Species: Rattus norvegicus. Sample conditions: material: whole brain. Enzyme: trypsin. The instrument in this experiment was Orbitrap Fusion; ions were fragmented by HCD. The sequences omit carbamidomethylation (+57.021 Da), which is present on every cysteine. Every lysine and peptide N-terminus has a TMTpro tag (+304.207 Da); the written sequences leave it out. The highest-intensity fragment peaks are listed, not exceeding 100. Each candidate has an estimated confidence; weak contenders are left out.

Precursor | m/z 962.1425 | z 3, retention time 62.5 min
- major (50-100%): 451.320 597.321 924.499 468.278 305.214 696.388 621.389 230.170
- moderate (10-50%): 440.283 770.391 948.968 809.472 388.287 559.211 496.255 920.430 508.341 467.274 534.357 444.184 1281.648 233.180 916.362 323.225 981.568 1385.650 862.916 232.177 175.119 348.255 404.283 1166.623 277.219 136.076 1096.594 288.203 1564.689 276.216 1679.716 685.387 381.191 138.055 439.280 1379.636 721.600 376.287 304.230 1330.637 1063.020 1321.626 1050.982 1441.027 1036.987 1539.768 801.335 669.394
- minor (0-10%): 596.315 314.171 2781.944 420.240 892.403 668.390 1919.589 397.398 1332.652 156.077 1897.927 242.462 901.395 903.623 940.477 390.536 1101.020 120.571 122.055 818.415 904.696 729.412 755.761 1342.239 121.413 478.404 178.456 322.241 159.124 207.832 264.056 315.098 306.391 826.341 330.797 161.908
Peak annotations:
451.320 y1
597.321 b2
924.499 b5
468.278 b1
305.214 whole tag
696.388 b3
621.389 y3-CH4SO
440.283 a1
809.472 b4
920.430 b13^2
534.357 y2-CH4SO
444.184 internal DGRD
1281.648 b8
981.568 y6-CH4SO
862.916 b12^2
1166.623 b7
136.076 Imm-Y
1096.594 y7-CH4SO
685.387 y3
1050.982 b15^2
1539.768 y11-CH4SO
668.390 a3
Rank 1: YEVIDIEDGRDDDFNVSM[Oxidation]K
Match probability: 99%
Modifications: oxidation on M18
Calculated monoisotopic mass: 2883.4093 Da
Explained intensity: 49%
From protein: Rho guanine nucleotide exchange factor 9 (Arhgef9, Q9QX73)
Position in protein: 378-396
Organism: Rattus norvegicus
Order not shown by the fragments: I6-E7, G9-D12, F14-N15, S17-M18